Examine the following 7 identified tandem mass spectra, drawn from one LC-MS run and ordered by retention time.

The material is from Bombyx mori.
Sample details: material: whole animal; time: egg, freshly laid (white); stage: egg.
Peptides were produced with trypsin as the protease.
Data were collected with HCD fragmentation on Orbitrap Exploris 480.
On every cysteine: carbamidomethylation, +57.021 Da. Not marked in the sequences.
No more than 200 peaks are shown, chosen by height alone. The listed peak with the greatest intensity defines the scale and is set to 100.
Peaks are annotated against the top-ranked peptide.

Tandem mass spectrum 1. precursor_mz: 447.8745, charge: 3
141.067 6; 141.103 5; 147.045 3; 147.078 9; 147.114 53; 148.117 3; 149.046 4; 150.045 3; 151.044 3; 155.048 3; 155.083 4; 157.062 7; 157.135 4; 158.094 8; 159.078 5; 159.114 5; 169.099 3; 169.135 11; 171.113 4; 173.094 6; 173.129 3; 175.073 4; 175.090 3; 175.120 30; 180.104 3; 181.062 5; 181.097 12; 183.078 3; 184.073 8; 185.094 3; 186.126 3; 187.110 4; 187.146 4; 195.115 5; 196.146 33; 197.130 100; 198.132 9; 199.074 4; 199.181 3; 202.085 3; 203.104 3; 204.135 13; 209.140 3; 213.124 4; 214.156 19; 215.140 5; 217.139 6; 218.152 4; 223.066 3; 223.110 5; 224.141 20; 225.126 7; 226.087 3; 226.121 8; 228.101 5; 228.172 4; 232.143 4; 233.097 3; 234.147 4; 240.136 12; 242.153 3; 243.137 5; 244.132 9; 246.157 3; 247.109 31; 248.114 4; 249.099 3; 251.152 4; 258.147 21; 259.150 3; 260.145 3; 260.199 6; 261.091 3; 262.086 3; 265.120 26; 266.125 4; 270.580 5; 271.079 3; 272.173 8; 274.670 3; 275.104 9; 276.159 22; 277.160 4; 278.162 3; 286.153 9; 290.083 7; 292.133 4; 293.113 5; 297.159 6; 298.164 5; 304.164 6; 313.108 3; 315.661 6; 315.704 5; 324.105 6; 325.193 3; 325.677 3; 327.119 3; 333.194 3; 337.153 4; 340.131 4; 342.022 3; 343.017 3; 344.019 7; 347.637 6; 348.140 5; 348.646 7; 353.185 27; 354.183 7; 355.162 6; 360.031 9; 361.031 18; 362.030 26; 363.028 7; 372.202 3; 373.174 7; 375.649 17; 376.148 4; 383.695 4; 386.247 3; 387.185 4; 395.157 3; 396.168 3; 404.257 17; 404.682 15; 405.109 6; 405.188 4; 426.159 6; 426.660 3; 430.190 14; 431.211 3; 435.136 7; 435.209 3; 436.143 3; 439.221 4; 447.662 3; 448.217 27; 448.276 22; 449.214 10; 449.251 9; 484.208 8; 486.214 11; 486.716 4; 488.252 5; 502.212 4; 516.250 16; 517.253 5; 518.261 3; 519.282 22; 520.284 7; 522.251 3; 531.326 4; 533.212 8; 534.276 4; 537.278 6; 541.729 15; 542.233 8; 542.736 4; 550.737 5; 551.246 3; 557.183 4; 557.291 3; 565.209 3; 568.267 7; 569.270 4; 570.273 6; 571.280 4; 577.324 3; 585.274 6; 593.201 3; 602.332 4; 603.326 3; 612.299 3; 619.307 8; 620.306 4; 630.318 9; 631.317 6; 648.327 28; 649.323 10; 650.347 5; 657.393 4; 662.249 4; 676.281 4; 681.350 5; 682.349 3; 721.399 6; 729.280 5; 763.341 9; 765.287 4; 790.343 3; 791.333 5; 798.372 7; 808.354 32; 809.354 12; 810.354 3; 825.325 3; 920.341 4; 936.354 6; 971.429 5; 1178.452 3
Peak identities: y1 (147.114), y1 isotope (148.117), a2 (214.156), b2-H2O (224.141), b2-NH3 (225.126), b2 (242.153), y2-H2O (258.147), y2-H2O isotope (259.150), y4 2+ (260.145), y2 (276.159), y2 isotope (277.160), y5-H2O 2+ (315.661), b3-H2O (353.185), internal EDK-H2O (355.162), internal EDK (373.174), y3-H2O (386.247), y6-NH3 2+ (396.168), y3 (404.257), y6 2+ (404.682), internal CED (405.109), y9 3+ (405.188), y7 2+ (486.214), y7 2+ isotope (486.716), b4-H2O (516.250), b4-H2O isotope (517.253), b4-H2O 2nd isotope (518.261), y4 (519.282), y4 isotope (520.284), y8-H2O 2+ (541.729), y8-H2O 2+ isotope (542.233), y8-H2O 2+ 2nd isotope (542.736), y8 2+ (550.737), y5-H2O (630.318), y5-H2O isotope (631.317), y5 (648.327), b5-H2O (676.281), y6-H2O (790.343), y6-NH3 (791.333), y6 (808.354), y6 isotope (809.354), y6 2nd isotope (810.354), y7 (971.429)
Call: QIEYCEDKEK
Posterior probability: 99%
Runners-up: nothing close
Protein: Ubiquitin-like-conjugating enzyme ATG3 (100216351, B7TYK4)

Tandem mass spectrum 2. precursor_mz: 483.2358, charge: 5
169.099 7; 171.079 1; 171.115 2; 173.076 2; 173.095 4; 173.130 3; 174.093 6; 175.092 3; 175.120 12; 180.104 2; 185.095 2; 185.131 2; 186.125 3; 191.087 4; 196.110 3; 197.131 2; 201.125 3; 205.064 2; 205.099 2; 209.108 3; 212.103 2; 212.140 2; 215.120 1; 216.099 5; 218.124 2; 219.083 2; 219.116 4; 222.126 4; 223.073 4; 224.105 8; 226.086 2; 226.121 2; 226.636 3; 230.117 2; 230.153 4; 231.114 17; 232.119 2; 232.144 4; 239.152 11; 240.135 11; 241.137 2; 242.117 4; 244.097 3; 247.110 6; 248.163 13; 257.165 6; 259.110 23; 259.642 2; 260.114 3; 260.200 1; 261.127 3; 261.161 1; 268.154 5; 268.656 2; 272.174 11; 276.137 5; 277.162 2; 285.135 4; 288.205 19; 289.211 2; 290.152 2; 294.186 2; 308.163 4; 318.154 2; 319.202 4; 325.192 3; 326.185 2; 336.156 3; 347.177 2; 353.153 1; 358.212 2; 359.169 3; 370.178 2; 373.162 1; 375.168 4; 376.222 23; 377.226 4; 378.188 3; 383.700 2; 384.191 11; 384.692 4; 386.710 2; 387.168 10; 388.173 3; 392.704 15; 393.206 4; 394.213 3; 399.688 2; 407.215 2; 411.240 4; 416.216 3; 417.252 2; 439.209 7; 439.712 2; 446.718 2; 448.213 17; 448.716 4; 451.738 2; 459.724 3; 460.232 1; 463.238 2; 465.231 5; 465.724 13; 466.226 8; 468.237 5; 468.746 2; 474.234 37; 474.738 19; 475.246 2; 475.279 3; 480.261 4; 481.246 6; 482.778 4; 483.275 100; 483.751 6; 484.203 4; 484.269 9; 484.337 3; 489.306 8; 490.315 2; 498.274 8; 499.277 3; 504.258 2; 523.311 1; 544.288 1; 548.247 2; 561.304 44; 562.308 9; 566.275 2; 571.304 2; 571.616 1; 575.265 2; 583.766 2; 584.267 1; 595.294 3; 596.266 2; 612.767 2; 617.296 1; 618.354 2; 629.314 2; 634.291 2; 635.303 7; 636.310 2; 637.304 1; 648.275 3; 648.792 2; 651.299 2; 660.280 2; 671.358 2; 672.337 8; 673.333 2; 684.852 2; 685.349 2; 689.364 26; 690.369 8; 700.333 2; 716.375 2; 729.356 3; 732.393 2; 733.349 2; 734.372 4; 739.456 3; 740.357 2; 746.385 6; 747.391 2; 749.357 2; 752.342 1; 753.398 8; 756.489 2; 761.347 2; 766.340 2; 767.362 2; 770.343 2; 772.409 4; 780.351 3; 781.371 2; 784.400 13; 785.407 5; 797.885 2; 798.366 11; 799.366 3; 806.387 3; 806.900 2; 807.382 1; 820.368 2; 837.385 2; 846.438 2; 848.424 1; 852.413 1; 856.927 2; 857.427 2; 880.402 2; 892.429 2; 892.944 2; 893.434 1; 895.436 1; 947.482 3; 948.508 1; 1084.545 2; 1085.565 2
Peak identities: b3-NH3 2+ (169.099), y4-NH3 2+ (180.104), internal GAT-H2O (212.103), internal PGS-H2O (224.105), internal GAT (230.117), y2-H2O (230.153), b2-H2O (239.152), b2-NH3 (240.135), b2-NH3 isotope (241.137), internal PGS (242.117), y2 (248.163), b2 (257.165), y3 (319.202), y4-H2O (358.212), internal QPGS (370.178), y4 (376.222), y4 isotope (377.226), b4 (411.240), b5-H2O (480.261), b5-NH3 (481.246), y5 (489.306), b5 (498.274), b5 isotope (499.277), y15 3+ (571.616), y16 3+ (595.294), y6 (618.354), b6 (629.314), y12 2+ (684.852), y12 2+ isotope (685.349), y7 (732.393), b13 2+ (733.349), y13-H2O 2+ (740.357), y13 2+ (749.357), y14-NH3 2+ (797.885), y14 2+ (806.387), y8 (846.438), y16 2+ (892.429), y9 (947.482), y10 (1084.545)
Call: KQPGSMATNEHFHTNNEIGATK
Posterior probability: 99%
Runners-up: nothing close
Protein: Vitelline membrane protein P90 (vmp90, R4I4E8)

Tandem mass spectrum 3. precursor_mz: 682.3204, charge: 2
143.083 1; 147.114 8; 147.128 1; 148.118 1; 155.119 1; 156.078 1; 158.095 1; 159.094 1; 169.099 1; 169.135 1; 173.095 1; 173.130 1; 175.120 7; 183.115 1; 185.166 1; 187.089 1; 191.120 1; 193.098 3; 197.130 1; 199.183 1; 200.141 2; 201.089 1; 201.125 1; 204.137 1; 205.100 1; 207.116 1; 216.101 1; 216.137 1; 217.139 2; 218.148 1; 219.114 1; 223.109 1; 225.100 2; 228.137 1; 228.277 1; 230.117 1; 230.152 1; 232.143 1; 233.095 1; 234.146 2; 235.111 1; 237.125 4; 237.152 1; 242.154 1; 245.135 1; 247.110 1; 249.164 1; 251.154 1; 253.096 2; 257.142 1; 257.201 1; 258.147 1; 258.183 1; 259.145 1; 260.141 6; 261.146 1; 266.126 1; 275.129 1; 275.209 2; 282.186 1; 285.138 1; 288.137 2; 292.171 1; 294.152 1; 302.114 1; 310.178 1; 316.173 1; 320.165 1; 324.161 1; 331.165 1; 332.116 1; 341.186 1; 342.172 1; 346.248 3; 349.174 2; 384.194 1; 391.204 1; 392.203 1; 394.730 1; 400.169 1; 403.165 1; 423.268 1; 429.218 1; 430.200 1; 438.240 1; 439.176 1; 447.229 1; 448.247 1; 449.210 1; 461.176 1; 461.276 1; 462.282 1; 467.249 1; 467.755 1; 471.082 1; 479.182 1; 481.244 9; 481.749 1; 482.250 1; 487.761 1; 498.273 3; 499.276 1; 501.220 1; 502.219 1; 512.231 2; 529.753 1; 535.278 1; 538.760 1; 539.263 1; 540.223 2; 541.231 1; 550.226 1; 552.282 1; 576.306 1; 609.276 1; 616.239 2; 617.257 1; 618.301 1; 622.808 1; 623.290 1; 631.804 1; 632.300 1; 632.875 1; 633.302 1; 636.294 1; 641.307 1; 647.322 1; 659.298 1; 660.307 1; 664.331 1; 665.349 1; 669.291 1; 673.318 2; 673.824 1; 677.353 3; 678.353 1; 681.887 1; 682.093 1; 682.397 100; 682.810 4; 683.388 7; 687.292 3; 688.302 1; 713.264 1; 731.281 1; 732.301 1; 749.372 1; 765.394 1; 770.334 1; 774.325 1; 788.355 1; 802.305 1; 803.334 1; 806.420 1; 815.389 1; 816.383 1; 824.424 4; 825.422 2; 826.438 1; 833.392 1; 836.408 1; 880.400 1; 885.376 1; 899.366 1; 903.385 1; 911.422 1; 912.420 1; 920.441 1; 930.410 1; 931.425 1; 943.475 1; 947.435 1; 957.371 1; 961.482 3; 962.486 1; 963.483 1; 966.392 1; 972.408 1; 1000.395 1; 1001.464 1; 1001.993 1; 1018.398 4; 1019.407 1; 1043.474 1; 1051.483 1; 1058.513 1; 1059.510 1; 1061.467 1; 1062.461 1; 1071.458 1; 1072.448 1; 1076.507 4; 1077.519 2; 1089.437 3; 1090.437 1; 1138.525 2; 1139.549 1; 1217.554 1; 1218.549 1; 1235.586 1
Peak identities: y1 (147.114), y1 isotope (148.118), immonium W (159.094), internal AK (200.141), internal DH-CO (225.100), internal DH (253.096), internal HF-CO (257.142), y2-H2O (257.201), y2-NH3 (258.183), a2 (260.141), a2 isotope (261.146), y2 (275.209), internal HF (285.138), b2 (288.137), internal WD (302.114), y3 (346.248), b3 (403.165), internal DDAK (430.200), internal WDH (439.176), y4 (461.276), y4 isotope (462.282), internal FTDD (479.182), y8 2+ (481.244), y8 2+ isotope (481.749), y8 2+ 2nd isotope (482.250), a4 (512.231), y9-H2O 2+ (529.753), y9 2+ (538.760), y9 2+ isotope (539.263), b4 (540.223), b4 isotope (541.231), y5 (576.306), b10 2+ (609.276), y10-NH3 2+ (623.290), y10 2+ (631.804), y10 2+ isotope (632.300), a5 (659.298), a5 isotope (660.307), b5-H2O (669.291), precursor-H2O 2+ (673.318), precursor-H2O 2+ isotope (673.824), y6 (677.353), y6 isotope (678.353), b5 (687.292), b6-H2O (770.334), y7-H2O (806.420), y7 (824.424), y7 isotope (825.422), y8-H2O (943.475), y8 (961.482), y8 isotope (962.486), y8 2nd isotope (963.483), b8-H2O (1000.395), b8 (1018.398), b8 isotope (1019.407), y9 (1076.507), y9 isotope (1077.519), b9 (1089.437), b9 isotope (1090.437)
Call: TWDHFTDDAKK
Posterior probability: 99%
Runners-up: nothing close
Protein: Egg-specific protein (693022, Q17219)

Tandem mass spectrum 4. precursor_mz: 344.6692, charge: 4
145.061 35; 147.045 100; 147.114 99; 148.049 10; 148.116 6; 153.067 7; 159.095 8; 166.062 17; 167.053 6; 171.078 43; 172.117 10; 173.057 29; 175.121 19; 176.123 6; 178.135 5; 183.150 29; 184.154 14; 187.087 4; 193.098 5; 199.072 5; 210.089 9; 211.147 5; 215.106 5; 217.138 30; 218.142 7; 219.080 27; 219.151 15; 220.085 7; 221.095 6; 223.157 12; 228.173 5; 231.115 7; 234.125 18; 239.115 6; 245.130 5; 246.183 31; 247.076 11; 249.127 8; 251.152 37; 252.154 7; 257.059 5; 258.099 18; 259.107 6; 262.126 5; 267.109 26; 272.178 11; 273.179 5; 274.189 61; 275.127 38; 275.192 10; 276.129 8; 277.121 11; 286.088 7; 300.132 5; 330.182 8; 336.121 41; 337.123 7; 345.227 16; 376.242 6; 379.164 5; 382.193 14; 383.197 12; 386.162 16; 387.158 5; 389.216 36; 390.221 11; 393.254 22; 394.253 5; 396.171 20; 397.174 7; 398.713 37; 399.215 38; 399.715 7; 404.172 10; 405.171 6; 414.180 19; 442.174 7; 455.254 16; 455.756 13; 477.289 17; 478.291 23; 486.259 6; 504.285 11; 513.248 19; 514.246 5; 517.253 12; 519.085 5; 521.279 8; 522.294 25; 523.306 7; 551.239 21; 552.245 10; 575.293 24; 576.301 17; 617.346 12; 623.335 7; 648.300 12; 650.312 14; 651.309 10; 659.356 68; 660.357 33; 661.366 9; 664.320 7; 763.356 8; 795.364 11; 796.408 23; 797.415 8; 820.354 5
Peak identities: y1 (147.114), y1 isotope (148.116), a2 (193.098), b2 (221.095), y2-H2O (228.173), y2 (246.183), y5 2+ (330.182), b3 (336.121), b3 isotope (337.123), internal MLH (382.193), internal HHE-H2O (386.162), y3 (393.254), internal HEF-H2O (396.171), internal HEF-H2O isotope (397.174), y6 2+ (398.713), y6 2+ isotope (399.215), y6 2+ 2nd isotope (399.715), internal HHE (404.172), internal HEF (414.180), y7 2+ (455.254), y7 2+ isotope (455.756), y4-H2O (504.285), internal HEFV (513.248), internal LHHE (517.253), y4 (522.294), internal HHEF (551.239), internal HHEF isotope (552.245), y5 (659.356), y5 isotope (660.357), y5 2nd isotope (661.366), y6 (796.408), y6 isotope (797.415)
Call: YGDMLHHEFVK
Posterior probability: 99%
Runners-up: nothing close
Protein: Fibroinase (Q6T9Z7)

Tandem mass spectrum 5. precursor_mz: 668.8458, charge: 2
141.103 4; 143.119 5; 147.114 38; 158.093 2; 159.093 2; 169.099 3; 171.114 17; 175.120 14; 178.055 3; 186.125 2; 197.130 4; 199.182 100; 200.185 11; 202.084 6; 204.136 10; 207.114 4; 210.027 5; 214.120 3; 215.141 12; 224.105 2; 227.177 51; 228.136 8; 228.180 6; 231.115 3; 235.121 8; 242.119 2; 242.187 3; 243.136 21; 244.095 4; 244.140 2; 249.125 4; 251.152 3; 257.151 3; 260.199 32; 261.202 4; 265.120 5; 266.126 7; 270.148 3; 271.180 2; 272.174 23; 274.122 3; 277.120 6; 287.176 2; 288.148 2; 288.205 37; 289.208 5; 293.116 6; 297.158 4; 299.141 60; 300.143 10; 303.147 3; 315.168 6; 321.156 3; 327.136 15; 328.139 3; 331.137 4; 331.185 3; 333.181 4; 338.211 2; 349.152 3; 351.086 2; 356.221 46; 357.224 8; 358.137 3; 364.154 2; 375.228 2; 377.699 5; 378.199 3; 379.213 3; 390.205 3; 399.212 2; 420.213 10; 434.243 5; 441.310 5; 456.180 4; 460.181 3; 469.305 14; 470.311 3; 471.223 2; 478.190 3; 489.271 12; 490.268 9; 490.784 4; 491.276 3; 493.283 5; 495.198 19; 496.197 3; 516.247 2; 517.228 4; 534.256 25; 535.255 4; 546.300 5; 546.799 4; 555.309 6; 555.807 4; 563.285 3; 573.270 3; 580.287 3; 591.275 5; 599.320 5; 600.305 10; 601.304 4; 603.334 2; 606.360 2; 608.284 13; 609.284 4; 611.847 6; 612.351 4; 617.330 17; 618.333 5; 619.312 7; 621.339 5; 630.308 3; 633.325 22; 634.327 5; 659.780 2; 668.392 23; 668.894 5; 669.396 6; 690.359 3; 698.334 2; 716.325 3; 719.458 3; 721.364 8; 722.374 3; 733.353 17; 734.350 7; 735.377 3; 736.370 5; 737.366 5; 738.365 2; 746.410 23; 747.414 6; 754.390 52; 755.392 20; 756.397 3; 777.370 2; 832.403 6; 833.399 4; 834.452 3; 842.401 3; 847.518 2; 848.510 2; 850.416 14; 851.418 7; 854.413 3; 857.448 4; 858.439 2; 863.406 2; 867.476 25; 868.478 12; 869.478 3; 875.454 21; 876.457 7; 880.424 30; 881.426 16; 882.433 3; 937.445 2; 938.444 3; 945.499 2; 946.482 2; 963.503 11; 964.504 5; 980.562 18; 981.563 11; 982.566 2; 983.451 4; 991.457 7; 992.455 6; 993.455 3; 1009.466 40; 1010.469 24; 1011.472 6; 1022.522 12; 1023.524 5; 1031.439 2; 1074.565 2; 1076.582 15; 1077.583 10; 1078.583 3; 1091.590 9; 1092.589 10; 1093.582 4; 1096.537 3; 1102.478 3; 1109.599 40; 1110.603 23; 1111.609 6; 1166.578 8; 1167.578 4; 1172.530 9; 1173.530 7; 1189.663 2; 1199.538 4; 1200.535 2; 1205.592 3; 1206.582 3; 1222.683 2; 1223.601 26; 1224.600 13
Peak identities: a2 (143.119), y1 (147.114), b2 (171.114), y2-H2O (186.125), internal GGS (202.084), y2 (204.136), b3 (228.136), a4 (287.176), b4-H2O (297.158), b4 (315.168), y3 (333.181), internal GGSF (349.152), internal SFE (364.154), internal FEL (390.205), y4 (420.213), y5-H2O (516.247), y5-NH3 (517.228), y5 (534.256), y5 isotope (535.255), b6-H2O (573.270), y6 (633.325), y6 isotope (634.327), y7 (746.410), y7 isotope (747.414), y8-H2O (857.448), y8 (875.454), y8 isotope (876.457), y9 (1022.522), y9 isotope (1023.524), y11 (1166.578), y11 isotope (1167.578), y12-H2O (1205.592), y12-NH3 (1206.582), y12 (1223.601), y12 isotope (1224.600)
Call: IGGSFELVNSEGK
Posterior probability: 99%
Runners-up: nothing close
Protein: Thioredoxin domain-containing protein (A0A8R1WKD6)
Another precursor seems to contribute: LIELIHQNDLK/2 at m/z 668.39, with b2 (227.177), y2 (260.199), b3 (356.221), y3 (375.228), b4 (469.305), y4 (489.271), y5 (617.330), y6 (754.390), y7 (867.476), y8 (980.562), b9 (1076.582), y9 (1109.599), b10 (1189.663), y10 (1222.683)

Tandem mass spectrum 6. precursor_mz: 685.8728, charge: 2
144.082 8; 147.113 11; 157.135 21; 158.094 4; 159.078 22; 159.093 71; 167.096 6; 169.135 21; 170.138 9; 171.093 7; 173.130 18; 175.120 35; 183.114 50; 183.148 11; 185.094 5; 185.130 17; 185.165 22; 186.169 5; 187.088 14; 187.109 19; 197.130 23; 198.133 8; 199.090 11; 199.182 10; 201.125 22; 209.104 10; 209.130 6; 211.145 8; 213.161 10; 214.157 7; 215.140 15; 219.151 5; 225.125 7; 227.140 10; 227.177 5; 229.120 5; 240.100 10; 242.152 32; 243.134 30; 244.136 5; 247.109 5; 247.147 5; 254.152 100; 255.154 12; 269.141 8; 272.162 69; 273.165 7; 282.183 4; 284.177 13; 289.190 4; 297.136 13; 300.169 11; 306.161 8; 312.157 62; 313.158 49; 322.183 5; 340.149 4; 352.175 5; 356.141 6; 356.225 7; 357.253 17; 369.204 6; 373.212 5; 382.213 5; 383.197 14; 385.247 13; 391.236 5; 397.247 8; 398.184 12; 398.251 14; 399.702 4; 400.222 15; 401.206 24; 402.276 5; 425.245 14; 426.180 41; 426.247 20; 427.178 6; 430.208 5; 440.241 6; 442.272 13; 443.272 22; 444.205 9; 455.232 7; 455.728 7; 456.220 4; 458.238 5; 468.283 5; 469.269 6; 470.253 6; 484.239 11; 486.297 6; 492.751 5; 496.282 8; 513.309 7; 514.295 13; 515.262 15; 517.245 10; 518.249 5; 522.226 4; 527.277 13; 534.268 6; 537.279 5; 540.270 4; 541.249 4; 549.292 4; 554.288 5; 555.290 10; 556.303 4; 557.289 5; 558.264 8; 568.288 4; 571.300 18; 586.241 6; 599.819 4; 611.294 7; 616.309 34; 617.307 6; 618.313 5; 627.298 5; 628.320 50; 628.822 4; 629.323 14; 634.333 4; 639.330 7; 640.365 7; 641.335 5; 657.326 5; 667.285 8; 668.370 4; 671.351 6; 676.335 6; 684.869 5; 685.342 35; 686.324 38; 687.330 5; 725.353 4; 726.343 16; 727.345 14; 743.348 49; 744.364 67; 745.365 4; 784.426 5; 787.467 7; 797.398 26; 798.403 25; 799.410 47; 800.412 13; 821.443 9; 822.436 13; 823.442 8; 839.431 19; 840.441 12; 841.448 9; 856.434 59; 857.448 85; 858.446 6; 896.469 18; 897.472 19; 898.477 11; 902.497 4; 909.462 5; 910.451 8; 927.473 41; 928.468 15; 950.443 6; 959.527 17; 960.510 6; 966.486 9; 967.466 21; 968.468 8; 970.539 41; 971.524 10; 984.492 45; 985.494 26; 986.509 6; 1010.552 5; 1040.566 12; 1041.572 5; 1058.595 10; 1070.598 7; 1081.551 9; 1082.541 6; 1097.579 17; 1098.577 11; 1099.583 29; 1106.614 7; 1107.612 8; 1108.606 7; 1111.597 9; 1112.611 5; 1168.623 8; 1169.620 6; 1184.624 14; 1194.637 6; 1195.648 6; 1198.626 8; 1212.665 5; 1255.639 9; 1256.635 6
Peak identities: b2 (159.078), y2 (187.109), b3-H2O (254.152), b3-H2O isotope (255.154), b3 (272.162), b3 isotope (273.165), a4 (373.212), b4-H2O (383.197), internal LQTG (400.222), b4 (401.206), internal TGRD (430.208), y4 (458.238), a5 (486.297), b5-H2O (496.282), b5 (514.295), y5 (515.262), y6 (616.309), y6 isotope (617.307), y6 2nd isotope (618.313), y7 (744.364), y7 isotope (745.365), y8 (857.448), y8 isotope (858.446), y9 (970.539), y10 (1099.583), b11 (1184.624), y11 (1212.665)
Call: SALELLQTGRDPA
Posterior probability: 99%
Runners-up: nothing close
Protein: 1110059p08rik-like protein (732946, Q1HQ07)

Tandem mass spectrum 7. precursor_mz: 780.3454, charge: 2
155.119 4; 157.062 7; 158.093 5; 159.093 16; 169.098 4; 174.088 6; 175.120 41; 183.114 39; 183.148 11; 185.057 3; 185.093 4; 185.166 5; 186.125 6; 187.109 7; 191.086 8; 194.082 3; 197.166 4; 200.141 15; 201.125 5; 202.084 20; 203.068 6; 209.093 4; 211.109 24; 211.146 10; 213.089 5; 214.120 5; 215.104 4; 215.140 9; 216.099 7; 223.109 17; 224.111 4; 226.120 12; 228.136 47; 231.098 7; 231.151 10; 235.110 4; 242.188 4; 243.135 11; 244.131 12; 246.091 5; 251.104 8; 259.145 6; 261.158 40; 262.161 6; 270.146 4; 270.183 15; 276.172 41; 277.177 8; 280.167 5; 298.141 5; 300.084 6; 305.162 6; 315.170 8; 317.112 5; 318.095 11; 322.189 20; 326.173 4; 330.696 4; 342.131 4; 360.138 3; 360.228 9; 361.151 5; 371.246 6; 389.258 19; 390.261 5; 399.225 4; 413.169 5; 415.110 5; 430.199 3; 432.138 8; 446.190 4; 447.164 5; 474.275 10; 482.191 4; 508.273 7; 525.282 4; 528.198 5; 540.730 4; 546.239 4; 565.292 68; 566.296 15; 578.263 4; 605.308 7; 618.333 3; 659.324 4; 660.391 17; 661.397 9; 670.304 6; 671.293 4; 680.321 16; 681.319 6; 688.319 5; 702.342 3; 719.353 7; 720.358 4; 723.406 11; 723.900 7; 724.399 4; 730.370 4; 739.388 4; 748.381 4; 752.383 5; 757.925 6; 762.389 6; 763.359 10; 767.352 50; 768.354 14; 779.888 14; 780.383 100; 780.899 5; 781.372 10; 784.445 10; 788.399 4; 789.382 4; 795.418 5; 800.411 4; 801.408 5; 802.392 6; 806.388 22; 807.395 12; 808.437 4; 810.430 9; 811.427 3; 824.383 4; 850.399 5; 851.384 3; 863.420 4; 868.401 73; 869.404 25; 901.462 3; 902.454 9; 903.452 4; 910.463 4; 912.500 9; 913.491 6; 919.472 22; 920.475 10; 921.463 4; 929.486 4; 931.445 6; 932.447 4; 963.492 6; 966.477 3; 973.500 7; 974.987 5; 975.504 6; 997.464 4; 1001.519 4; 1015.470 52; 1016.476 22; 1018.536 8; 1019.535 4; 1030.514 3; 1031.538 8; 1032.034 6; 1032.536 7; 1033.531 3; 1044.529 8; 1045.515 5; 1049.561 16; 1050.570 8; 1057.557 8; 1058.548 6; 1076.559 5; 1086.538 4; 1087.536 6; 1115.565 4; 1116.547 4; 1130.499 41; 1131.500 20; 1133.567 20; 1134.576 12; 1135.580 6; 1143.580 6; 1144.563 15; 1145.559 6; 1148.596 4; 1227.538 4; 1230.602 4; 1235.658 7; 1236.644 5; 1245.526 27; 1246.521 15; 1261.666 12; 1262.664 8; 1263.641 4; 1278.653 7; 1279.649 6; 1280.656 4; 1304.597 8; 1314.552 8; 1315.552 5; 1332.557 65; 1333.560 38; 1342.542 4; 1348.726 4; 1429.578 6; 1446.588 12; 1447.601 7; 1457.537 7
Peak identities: y1-NH3 (158.093), immonium W (159.093), internal NS-CO (174.088), y1 (175.120), internal SD-H2O (185.057), a2 (200.141), internal NS (202.084), internal SD (203.068), b2-NH3 (211.109), b2 (228.136), b3-NH3 (298.141), internal SDD-H2O (300.084), y2-NH3 (305.162), b3 (315.170), internal NSD (317.112), internal SDD (318.095), y2 (322.189), b4-NH3 (413.169), b4 (430.199), internal NSDD (432.138), y3 (508.273), b5-NH3 (528.198), y4 (565.292), y4 isotope (566.296), y5 (680.321), y5 isotope (681.319), y6 (767.352), y6 isotope (768.354), y7 (868.401), y7 isotope (869.404), y8-H2O (997.464), y8 (1015.470), y8 isotope (1016.476), y9 (1130.499), y9 isotope (1131.500), y10 (1245.526), y10 isotope (1246.521), y11-H2O (1314.552), y11-H2O isotope (1315.552), y11 (1332.557), y11 isotope (1333.560), y12-NH3 (1429.578)
Call: LNSDDFTSDGWFR
Posterior probability: 99%
Runners-up: nothing close
Another precursor seems to contribute: FKIETETNLKDVLSNMNVNK/3 at m/z 779.75, with y2 (261.158), b2 (276.172), y3 (360.228), b3 (389.258), y5 (605.308), y6 (719.353), y7 (806.388), y8 (919.472), y9 (1018.536), y10 (1133.567), y11 (1261.666)